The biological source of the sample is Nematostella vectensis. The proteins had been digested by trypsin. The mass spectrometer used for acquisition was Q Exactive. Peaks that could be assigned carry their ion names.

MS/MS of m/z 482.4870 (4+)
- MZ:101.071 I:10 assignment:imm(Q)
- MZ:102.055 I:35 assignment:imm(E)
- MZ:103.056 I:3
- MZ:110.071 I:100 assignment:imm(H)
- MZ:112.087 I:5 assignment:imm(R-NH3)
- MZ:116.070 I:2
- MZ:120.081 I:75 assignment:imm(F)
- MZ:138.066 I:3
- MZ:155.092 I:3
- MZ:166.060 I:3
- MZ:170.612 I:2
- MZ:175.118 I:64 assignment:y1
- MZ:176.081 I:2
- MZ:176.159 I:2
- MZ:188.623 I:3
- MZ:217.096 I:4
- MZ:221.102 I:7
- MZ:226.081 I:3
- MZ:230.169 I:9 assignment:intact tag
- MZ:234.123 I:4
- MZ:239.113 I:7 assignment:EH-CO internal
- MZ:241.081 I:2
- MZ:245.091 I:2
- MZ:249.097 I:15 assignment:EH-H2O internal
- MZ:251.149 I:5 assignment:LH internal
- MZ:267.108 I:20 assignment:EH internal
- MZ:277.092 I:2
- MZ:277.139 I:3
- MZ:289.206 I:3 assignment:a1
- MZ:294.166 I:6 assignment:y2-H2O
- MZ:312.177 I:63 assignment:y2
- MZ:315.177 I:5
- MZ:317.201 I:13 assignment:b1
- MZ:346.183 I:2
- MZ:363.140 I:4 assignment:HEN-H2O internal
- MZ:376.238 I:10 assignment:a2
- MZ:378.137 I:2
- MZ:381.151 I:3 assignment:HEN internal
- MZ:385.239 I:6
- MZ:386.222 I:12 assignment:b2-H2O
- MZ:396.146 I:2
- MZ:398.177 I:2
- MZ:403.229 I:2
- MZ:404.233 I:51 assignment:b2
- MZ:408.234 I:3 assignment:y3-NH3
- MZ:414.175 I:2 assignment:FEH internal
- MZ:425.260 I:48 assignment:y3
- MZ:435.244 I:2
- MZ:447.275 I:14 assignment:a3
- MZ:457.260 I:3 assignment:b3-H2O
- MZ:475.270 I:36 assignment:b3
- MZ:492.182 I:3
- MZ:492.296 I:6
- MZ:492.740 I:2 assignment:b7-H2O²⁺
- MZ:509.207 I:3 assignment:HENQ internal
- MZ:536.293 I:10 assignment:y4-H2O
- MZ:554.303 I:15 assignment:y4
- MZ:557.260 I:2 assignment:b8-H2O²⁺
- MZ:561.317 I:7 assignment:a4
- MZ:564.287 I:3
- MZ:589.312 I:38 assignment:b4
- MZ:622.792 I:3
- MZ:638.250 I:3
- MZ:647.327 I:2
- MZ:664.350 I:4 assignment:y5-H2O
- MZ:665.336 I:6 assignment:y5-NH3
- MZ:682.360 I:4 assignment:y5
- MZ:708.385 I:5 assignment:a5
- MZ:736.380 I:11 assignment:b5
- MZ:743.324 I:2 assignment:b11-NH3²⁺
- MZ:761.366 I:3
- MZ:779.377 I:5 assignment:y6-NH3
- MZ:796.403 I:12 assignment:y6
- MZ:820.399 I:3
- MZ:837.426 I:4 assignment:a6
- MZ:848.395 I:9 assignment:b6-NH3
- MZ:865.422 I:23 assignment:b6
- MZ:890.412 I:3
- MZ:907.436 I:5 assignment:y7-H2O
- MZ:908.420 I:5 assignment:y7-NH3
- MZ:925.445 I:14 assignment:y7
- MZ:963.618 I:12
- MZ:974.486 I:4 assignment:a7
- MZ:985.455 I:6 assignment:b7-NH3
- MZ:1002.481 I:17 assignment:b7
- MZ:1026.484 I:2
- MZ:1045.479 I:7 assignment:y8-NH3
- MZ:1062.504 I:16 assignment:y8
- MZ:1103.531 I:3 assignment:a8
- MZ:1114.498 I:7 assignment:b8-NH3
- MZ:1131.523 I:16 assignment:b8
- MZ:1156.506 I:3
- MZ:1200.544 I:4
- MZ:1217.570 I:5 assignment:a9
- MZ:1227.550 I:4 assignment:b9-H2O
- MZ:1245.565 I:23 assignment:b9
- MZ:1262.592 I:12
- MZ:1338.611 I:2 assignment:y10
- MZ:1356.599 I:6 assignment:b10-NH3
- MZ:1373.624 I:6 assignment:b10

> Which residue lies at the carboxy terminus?
Arginine, symbol R.

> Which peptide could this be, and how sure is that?
  [+229.1629]-SSANFEHENQELHR - very strong, 99%

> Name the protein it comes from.
CEP250 coiled coil domain-containing protein (NEMVEDRAFT_v1g165346, A7S1K9), residues 412 to 425.

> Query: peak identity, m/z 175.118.
The signal at m/z 175.118 is annotated y1: the last residue (R), charge 1+.

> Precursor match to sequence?
Calculated m/z: 482.4868; error: +0.3 ppm.